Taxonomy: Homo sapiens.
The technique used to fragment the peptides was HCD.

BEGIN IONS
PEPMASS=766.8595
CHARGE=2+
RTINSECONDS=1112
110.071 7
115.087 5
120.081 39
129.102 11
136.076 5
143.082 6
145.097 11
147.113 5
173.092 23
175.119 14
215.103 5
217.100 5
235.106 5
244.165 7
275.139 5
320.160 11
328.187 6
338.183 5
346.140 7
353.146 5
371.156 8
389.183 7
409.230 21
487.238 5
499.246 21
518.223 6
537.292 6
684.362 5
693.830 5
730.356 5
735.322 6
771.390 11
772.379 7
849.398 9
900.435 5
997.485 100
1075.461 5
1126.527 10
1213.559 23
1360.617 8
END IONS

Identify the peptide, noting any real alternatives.
TAFSEPESFQPHR (confidence 99%)

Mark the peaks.
* 997.485 = y8
* 120.081 = imm F
* 1213.559 = y10
* 173.092 = b2
* 409.230 = y3
* 499.246 = y8^2
* 175.119 = y1
* 771.390 = y6
* 145.097 = a2
* 320.160 = b3
* 1126.527 = y9
* 1360.617 = y11
* 110.071 = imm H
* 389.183 = b4-18
* 518.223 = b5-18
* 537.292 = y4
* 684.362 = y5
* 900.435 = y7
* 235.106 = int. FS

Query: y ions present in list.
y1, y3, y4, y5, y6, y7, y8, y9, y10 and y11.